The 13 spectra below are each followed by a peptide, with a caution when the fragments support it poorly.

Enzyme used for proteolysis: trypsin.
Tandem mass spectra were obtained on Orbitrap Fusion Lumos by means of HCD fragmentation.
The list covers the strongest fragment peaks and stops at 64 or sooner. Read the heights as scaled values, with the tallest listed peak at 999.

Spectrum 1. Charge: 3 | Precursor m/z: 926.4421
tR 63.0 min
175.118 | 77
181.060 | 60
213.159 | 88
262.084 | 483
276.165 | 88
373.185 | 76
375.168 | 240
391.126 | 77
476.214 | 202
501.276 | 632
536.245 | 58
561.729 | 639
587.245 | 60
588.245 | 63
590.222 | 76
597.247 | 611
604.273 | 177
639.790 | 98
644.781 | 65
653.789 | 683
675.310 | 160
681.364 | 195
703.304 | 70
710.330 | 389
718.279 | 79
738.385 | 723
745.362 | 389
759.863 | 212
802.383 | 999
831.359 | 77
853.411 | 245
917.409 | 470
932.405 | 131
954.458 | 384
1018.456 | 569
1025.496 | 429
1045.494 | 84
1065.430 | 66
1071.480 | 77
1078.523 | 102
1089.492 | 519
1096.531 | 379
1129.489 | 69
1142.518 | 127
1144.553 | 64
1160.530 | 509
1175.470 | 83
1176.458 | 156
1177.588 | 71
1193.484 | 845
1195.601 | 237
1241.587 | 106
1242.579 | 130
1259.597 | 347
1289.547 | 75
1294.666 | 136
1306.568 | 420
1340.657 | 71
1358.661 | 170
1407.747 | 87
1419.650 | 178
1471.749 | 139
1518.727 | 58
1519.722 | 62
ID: NMITGAAQM(diox)DGAILVVAATDGPM(ox)PQTR (uncertain, 40%) / NM(diox)ITGAAQMDGAILVVAATDGPM(ox)PQTR (uncertain, 40%)
The site of the modification is ambiguous.
Observed mass: 2776.304 Da
Ion assignments (best match): 175.118: y1, 213.159: LV internal, 276.165: y2, 373.185: y6++, 501.276: y4, 536.245: y10-H2O++, 681.364: y6-CH4SO, 738.385: y7-CH4SO, 745.362: y6, 802.383: y7, 853.411: y8-CH4SO, 917.409: y8, 954.458: y9-CH4SO, 1018.456: y9, 1025.496: y10-CH4SO, 1065.430: b10, 1071.480: y10-H2O, 1089.492: y10, 1096.531: y11-CH4SO, 1142.518: y11-H2O, 1160.530: y11, 1175.470: b12-H2O, 1176.458: b12-NH3, 1193.484: b12, 1195.601: y12-CH4SO, 1241.587: y12-H2O, 1242.579: y12-NH3, 1259.597: y12, 1289.547: b13-NH3, 1294.666: y13-CH4SO, 1306.568: b13, 1340.657: y13-H2O, 1358.661: y13, 1407.747: y14-CH4SO, 1419.650: b14, 1471.749: y14, 1518.727: b15, 1519.722: b15 iso1

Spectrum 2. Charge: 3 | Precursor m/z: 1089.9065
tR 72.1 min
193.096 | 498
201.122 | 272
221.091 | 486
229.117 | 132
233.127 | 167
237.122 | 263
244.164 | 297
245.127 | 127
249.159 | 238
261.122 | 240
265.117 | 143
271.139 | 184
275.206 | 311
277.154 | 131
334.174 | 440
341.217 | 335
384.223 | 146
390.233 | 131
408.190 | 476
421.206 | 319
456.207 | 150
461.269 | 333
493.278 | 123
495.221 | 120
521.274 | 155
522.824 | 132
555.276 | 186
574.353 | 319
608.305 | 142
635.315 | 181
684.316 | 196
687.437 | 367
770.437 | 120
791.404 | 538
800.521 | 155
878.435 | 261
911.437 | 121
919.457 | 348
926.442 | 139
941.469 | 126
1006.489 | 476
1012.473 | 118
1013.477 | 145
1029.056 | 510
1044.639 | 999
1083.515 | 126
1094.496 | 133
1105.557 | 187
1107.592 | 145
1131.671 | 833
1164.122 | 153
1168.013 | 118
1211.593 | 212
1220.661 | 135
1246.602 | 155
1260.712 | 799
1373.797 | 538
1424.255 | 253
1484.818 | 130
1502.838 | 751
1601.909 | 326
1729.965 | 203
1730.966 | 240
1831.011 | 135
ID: GYLSPYFINK(fo)PETGAVELESPFILLADKK (probable, 90%)
Observed mass: 3266.698 Da; Residues whose order the peaks leave open: G1-Y2, P5-F7, N9-K10, P11-E12, G14-A15, P21-F22
Ion assignments: 193.096: a2, 201.122: LS internal, 221.091: b2, 229.117: VE internal, 233.127: PY-CO internal, 245.127: PF internal, 249.159: YL-CO internal, 261.122: PY internal, 271.139: NK(fo) internal, 275.206: y2, 277.154: YL internal, 334.174: b3, 384.223: INK(fo) internal, 390.233: y3, 408.190: PYF internal, 421.206: b4, 456.207: PETGA internal, 461.269: y4, 495.221: SPYF internal, 521.274: PYFI internal, 522.824: y9++, 555.276: PETGAV internal, 574.353: y5, 635.315: PYFIN internal, 687.437: y6, 791.404: PYFINK(fo) internal, 800.521: y7, 941.469: b8, 1029.056: y19++, 1044.639: y9, 1131.671: y10, 1164.122: y21++, 1211.593: b10, 1220.661: y22++, 1260.712: y11, 1373.797: y12, 1424.255: y25++, 1484.818: y13-H2O, 1502.838: y13, 1601.909: y14, 1729.965: y16, 1730.966: y16 iso1, 1831.011: y17

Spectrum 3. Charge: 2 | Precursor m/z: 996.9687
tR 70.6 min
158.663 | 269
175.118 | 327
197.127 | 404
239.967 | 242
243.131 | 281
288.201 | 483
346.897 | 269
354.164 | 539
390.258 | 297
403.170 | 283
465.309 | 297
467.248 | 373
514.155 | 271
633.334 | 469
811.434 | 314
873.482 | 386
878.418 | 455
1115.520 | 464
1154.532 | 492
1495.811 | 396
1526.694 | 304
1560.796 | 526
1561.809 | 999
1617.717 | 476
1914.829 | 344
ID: EIE(-h2o)LEDKFENMGAQMVK (outside chance, 30%)
Observed mass: 1991.923 Da
Ion assignments: 243.131: b2, 354.164: b3, 467.248: b4, 633.334: y6, 878.418: y8, 1115.520: b9, 1154.532: y10, 1526.694: y13

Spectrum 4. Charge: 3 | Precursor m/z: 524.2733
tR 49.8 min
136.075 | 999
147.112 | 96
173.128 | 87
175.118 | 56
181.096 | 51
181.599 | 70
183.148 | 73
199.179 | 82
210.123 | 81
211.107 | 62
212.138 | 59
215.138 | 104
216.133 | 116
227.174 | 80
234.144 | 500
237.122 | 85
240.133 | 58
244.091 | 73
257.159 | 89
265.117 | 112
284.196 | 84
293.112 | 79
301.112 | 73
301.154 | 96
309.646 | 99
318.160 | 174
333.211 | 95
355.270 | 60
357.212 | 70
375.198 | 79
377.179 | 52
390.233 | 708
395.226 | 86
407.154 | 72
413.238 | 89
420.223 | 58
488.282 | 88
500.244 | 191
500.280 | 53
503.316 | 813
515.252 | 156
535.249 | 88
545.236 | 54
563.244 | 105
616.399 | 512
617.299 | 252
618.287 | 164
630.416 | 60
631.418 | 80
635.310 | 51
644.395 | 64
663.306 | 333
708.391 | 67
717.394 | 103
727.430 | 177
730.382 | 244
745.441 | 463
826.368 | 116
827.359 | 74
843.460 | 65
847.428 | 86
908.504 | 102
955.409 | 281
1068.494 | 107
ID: AK(cam)QDYYEILGVSK (uncertain, 60%) / (cam)-AKQDYYEILGVSK (outside chance, 15%)
The site of the modification is ambiguous.
Observed mass: 1569.798 Da
Ion assignments (best match): 136.075: imm Y, 147.112: y1, 199.179: IL-CO internal, 216.133: y2-H2O, 227.174: IL internal, 234.144: y2, 240.133: b2-NH3, 244.091: QD internal, 257.159: b2, 265.117: YE-CO internal, 284.196: ILG internal, 293.112: YE internal, 333.211: y3, 357.212: LGVS internal, 390.233: y4, 407.154: QDY internal, 413.238: EILG internal, 500.244: b4, 503.316: y5, 616.399: y6, 635.310: a5, 663.306: b5, 727.430: y7-H2O, 745.441: y7, 826.368: b6, 908.504: y8, 955.409: b7, 1068.494: b8

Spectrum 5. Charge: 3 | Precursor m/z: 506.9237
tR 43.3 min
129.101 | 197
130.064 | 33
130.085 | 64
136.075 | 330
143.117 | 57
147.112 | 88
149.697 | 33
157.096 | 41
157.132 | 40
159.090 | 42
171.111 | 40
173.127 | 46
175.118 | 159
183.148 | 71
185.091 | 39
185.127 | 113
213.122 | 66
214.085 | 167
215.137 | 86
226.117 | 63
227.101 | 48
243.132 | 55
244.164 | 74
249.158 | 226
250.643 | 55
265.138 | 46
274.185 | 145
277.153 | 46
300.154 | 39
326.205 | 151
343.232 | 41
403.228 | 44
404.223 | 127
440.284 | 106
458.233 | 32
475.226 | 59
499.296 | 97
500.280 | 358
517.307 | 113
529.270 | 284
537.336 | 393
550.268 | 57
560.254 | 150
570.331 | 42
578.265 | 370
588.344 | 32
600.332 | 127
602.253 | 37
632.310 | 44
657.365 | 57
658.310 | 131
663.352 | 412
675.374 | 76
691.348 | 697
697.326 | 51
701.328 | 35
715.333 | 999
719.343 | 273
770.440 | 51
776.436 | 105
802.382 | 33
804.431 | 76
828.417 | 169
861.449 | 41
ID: RNYGSLIGEAT(-h2o)AER (uncertain, 60%) / RNYGSLIGEATAE(-h2o)R (outside chance, 30%)
The site of the modification is ambiguous.
Observed mass: 1517.749 Da
Ion assignments (best match): 136.075: imm Y, 143.117: IG-CO internal, 171.111: IG internal, 175.118: y1, 226.117: AT(-h2o)A internal, 265.138: y5++, 300.154: IGE internal, 458.233: y4, 529.270: y5, 550.268: a5, 560.254: b5-H2O, 578.265: b5, 658.310: y6, 663.352: a6, 691.348: b6, 697.326: y7-H2O, 715.333: y7, 776.436: a7, 804.431: b7, 828.417: y8, 861.449: b8

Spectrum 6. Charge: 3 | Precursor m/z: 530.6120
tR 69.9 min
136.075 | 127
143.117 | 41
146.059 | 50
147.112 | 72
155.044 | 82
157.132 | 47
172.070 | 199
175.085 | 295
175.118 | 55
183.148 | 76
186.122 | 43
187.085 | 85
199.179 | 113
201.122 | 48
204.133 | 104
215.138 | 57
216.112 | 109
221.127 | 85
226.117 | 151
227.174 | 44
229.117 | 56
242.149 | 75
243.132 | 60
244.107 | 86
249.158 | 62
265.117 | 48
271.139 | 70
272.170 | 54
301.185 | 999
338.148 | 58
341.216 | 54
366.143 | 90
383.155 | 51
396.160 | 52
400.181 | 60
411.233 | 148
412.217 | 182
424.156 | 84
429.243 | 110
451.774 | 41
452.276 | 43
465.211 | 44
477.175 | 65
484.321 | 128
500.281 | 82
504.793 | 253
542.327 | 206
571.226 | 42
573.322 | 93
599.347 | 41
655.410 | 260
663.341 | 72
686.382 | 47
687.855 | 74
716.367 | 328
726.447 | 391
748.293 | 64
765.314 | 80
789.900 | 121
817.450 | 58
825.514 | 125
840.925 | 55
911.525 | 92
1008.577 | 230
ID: GNVEYW(ox)VALIQPGK (favoured, 75%)
Observed mass: 1588.814 Da
Ion assignments: 136.075: imm Y, 147.112: y1, 155.044: b2-NH3, 172.070: b2, 186.122: y2-H2O, 199.179: LI-CO internal, 201.122: VE-CO internal, 204.133: y2, 226.117: QP internal, 227.174: LI internal, 229.117: VE internal, 242.149: IQ internal, 271.139: b3, 301.185: y3, 338.148: YW(ox)-CO internal, 366.143: YW(ox) internal, 383.155: b4-NH3, 400.181: b4, 411.233: y4-H2O, 412.217: y4-NH3, 429.243: y4, 465.211: YW(ox)V internal, 542.327: y5, 655.410: y6, 726.447: y7, 748.293: b6-NH3, 765.314: b6, 825.514: y8

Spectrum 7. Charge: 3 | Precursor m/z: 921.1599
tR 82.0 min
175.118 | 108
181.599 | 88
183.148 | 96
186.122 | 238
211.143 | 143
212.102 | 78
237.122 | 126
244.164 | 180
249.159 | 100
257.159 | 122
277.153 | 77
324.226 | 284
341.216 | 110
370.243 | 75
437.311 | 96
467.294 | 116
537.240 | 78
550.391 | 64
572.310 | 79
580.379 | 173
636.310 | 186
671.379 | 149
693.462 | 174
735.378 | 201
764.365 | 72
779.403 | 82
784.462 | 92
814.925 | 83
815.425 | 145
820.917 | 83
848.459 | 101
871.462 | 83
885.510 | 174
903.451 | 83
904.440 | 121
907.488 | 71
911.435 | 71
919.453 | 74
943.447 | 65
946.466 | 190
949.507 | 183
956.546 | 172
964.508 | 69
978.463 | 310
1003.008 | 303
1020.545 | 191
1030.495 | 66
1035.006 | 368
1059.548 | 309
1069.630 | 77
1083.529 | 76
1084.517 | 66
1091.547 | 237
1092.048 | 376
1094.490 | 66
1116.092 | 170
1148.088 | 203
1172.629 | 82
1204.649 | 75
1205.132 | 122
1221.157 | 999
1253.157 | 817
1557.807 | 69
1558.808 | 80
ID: AGKPLLIIAEDVEGEALATLVVNTM(ox)R with a sodium ion in place of a proton (+21.982 Da) (unlocalised) (probable, 90%)
Observed mass: 2760.458 Da
Ion assignments: 175.118: y1, 183.148: PL-CO internal, 186.122: GK internal, 211.143: PL internal, 212.102: y3++, 257.159: b3, 324.226: PLL internal, 437.311: PLLI internal, 467.294: b5, 537.240: y4, 550.391: PLLII internal, 572.310: y5-CH4SO, 580.379: b6, 636.310: y5, 671.379: y6-CH4SO, 693.462: b7, 735.378: y6, 779.403: b15++, 784.462: y7-CH4SO, 814.925: b16++, 815.425: b16++ iso1, 820.917: y15++, 848.459: y7, 871.462: b17++, 885.510: y8-CH4SO, 946.466: y18-CH4SO++, 949.507: y8, 956.546: y9-CH4SO, 978.463: y18++, 1003.008: y19-CH4SO++, 1020.545: y9, 1035.006: y19++, 1059.548: y20-CH4SO++, 1069.630: y10-CH4SO, 1091.547: y20++, 1092.048: y20++ iso1, 1116.092: y21-CH4SO++, 1148.088: y21++, 1221.157: y23-CH4SO++, 1253.157: y23++, 1557.807: b15, 1558.808: b15 iso1

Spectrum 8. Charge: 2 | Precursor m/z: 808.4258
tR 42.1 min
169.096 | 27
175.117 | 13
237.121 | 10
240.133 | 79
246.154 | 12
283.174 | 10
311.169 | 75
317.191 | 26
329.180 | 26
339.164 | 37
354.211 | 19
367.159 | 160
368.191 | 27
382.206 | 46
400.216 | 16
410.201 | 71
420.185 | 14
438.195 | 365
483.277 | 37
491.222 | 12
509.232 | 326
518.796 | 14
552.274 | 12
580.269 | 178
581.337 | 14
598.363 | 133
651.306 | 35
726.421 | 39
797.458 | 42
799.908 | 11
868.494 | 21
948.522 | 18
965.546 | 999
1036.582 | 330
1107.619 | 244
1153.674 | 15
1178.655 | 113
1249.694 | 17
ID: (pyro)-ESAPAAAAPAAQPALAAR (favoured, 70%)
Observed mass: 1614.837 Da
Ion assignments: 169.096: AP internal, 175.117: y1, 240.133: APA internal, 246.154: y2, 311.169: APAA internal, 317.191: y3, 339.164: a4, 367.159: b4, 368.191: PAAQ internal, 382.206: PAAAA internal, 410.201: a5, 420.185: b5-H2O, 438.195: b5, 483.277: y10++, 491.222: b6-H2O, 509.232: b6, 518.796: y11++, 552.274: a7, 580.269: b7, 581.337: y6-NH3, 598.363: y6, 651.306: b8, 726.421: y7, 797.458: y8, 799.908: parent-NH3++, 868.494: y9, 948.522: y10-NH3, 965.546: y10, 1036.582: y11, 1107.619: y12, 1178.655: y13, 1249.694: y14

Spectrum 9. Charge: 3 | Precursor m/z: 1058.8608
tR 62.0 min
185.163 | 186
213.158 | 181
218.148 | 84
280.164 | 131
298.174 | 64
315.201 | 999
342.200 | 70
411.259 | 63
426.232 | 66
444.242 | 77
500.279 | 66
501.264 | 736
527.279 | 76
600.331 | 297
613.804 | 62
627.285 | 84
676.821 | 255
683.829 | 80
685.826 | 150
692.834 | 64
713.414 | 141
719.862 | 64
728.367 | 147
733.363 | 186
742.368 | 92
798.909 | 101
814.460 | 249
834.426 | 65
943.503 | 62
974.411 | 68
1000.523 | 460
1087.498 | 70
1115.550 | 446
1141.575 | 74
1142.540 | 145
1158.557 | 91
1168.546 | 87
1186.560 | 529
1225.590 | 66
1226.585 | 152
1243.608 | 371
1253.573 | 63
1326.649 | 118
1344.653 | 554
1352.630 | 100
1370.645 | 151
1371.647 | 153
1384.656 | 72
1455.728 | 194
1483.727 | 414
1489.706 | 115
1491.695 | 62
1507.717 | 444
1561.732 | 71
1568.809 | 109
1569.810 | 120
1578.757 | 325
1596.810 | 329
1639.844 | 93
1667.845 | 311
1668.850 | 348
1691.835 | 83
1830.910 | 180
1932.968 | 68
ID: VLENAEGDRTTPSIIAYTQDGETLVGQ(deam)PAK (secure, 99%)
Observed mass: 3173.561 Da; Residues whose order the peaks leave open: V1-L2, N4-A5, E6-T11, P12-S13, A29-K30
Ion assignments: 185.163: a2, 213.158: b2, 218.148: y2, 298.174: y3-NH3, 315.201: y3, 342.200: b3, 411.259: PSII internal, 426.232: y4-H2O, 444.242: y4, 501.264: y5, 527.279: b5, 600.331: y6, 676.821: b13-H2O++, 685.826: b13++, 713.414: y7, 733.363: b14-H2O++, 742.368: b14++, 798.909: b15++, 814.460: y8, 834.426: b16++, 943.503: y9, 1000.523: y10, 1115.550: y11, 1168.546: b11-H2O, 1186.560: b11, 1225.590: y12-H2O, 1226.585: y12-NH3, 1243.608: y12, 1326.649: y13-H2O, 1344.653: y13, 1352.630: b13-H2O, 1370.645: b13, 1371.647: b13 iso1, 1455.728: a14, 1483.727: b14, 1489.706: y14-H2O, 1507.717: y14, 1561.732: y15-NH3, 1568.809: a15, 1569.810: a15 iso1, 1578.757: y15, 1596.810: b15, 1639.844: a16, 1667.845: b16, 1668.850: b16 iso1, 1691.835: y16, 1830.910: b17

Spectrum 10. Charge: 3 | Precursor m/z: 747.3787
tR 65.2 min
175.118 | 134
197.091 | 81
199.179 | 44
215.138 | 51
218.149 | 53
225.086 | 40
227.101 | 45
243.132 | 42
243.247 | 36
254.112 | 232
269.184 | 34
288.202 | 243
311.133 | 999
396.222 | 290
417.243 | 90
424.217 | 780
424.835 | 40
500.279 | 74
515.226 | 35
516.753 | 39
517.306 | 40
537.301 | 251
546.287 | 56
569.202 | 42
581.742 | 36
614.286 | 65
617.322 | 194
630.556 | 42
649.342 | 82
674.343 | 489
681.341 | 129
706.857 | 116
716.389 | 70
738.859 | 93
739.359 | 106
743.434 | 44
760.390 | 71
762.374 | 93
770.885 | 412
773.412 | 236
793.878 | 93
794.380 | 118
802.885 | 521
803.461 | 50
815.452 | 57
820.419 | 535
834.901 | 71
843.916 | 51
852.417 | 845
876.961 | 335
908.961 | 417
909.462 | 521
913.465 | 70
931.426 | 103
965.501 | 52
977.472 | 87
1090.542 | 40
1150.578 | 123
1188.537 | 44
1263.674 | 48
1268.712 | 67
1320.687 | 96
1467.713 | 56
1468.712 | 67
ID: VN(-nh3)GGLLVQDRDLGM(ox)VGAEELR (favoured, 70%)
Observed mass: 2239.114 Da
Ion assignments: 175.118: y1, 197.091: b2, 215.138: EL-CO internal, 243.132: EL internal, 254.112: b3, 288.202: y2, 311.133: b4, 396.222: a5, 417.243: y3, 424.217: b5, 537.301: b6, 546.287: y4, 617.322: y5, 649.342: y12-CH4SO++, 674.343: y6, 681.341: y12++, 706.857: y13-CH4SO++, 738.859: y13++, 739.359: y13++ iso1, 770.885: y14-CH4SO++, 773.412: y7, 793.878: y14-H2O++, 794.380: y14-H2O++ iso1, 802.885: y14++, 820.419: y15-CH4SO++, 852.417: y15++, 876.961: y16-CH4SO++, 908.961: y16++, 909.462: y16++ iso1, 913.465: y9-CH4SO, 965.501: y17++, 977.472: y9, 1090.542: y10, 1150.578: b11, 1263.674: b12, 1320.687: b13, 1467.713: b14, 1468.712: b14 iso1

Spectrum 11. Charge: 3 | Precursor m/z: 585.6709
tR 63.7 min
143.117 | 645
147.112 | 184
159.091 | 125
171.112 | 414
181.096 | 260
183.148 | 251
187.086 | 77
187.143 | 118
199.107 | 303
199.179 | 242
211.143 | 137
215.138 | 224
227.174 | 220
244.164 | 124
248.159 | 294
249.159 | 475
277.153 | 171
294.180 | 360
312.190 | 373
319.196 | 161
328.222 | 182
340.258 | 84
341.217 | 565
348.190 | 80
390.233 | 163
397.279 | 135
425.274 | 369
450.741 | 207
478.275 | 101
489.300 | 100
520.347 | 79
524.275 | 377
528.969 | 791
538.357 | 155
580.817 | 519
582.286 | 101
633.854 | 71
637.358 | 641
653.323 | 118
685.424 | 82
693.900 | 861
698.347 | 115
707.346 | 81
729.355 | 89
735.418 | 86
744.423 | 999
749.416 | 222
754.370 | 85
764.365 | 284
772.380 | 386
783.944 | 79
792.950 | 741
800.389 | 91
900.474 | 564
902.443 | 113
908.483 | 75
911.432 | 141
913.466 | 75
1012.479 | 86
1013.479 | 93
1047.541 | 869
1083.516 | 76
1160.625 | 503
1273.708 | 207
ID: GIPTLLLFKN(-nh3)GEVAATK (favoured, 70%)
Observed mass: 1753.991 Da
Ion assignments: 143.117: a2, 147.112: y1, 171.112: b2, 181.096: PT-H2O internal, 183.148: IP-CO internal, 187.143: TL-CO internal, 199.107: PT internal, 199.179: LL-CO internal, 211.143: IP internal, 215.138: TL internal, 227.174: LL internal, 248.159: y2, 294.180: IPT-H2O internal, 312.190: IPT internal, 319.196: y3, 328.222: TLL internal, 340.258: LLL internal, 390.233: y4, 425.274: IPTL internal, 450.741: y9++, 489.300: y5, 524.275: y10++, 528.969: y15+++, 538.357: PTLLL internal, 580.817: y11++, 633.854: b12++, 637.358: y12++, 685.424: PTLLLF internal, 693.900: y13++, 735.418: y14-H2O++, 744.423: y14++, 754.370: y8-H2O, 772.380: y8, 783.944: y15-H2O++, 792.950: y15++, 900.474: y9, 1047.541: y10, 1160.625: y11, 1273.708: y12

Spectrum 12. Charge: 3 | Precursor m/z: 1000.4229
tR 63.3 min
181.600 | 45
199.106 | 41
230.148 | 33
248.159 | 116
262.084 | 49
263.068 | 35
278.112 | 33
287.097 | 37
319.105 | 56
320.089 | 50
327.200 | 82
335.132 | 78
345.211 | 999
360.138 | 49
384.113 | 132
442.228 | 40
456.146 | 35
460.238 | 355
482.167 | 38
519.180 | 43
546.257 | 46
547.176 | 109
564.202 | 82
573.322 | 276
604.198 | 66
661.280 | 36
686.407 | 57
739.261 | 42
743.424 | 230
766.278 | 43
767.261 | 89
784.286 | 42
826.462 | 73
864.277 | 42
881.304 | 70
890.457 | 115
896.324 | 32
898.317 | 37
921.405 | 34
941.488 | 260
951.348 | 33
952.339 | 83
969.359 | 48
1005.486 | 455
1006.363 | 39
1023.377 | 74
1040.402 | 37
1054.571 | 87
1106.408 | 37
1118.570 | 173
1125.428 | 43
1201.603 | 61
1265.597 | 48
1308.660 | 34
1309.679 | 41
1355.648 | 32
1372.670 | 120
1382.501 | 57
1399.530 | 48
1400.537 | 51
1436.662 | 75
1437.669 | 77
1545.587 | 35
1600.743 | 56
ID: AGDGNYGYN(deam)AATEEYGNMIDM(ox)GILDPTK via the M+2 peak (outside chance, 35%) / AGDGN(deam)YGYNAATEEYGNMIDM(ox)GILDPTK via the M+2 peak (outside chance, 30%) / AGDGNYGYNAATEEYGN(deam)MIDM(ox)GILDPTK via the M+2 peak (outside chance, 20%)
Observed mass: 2998.247 Da (M+2 peak)
Ion assignments (best match): 199.106: PT internal, 230.148: y2-H2O, 248.159: y2, 263.068: DM(ox) internal, 278.112: NY internal, 287.097: DGN internal, 320.089: DM(ox)G internal, 327.200: y3-H2O, 335.132: GNY internal, 345.211: y3, 360.138: TEE internal, 442.228: y4-H2O, 460.238: y4, 573.322: y5, 686.407: y6, 743.424: y7, 826.462: y8-CH4SO, 890.457: y8, 921.405: y16++, 941.488: y9-CH4SO, 1005.486: y9, 1054.571: y10-CH4SO, 1118.570: y10

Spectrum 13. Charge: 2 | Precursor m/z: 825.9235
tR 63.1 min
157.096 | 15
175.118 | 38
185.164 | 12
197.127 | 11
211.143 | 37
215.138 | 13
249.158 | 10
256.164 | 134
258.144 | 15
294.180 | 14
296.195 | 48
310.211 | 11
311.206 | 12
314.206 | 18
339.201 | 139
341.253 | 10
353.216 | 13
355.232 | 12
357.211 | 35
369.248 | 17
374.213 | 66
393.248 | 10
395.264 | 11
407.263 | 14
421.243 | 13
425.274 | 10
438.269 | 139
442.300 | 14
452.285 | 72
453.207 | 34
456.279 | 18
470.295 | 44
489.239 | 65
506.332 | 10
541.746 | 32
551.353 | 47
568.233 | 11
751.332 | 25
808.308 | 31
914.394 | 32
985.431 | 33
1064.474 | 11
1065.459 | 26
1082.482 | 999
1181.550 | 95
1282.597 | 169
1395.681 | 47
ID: GVVITVPAYFDDAQR (secure, 99%)
Observed mass: 1649.832 Da; Specificity: one end was not made by the enzyme; Residues whose order the peaks leave open: G1-V2, F10-D11, A13-Q14
Ion assignments: 157.096: b2, 175.118: y1, 197.127: VP internal, 215.138: IT internal, 256.164: b3, 296.195: VIT-H2O internal, 314.206: VIT internal, 341.253: a4, 369.248: b4, 374.213: y3, 442.300: a5, 452.285: b5-H2O, 470.295: b5, 489.239: y4, 541.746: y9++, 551.353: b6-H2O, 751.332: y6, 914.394: y7, 985.431: y8, 1064.474: y9-H2O, 1065.459: y9-NH3, 1082.482: y9, 1181.550: y10, 1282.597: y11, 1395.681: y12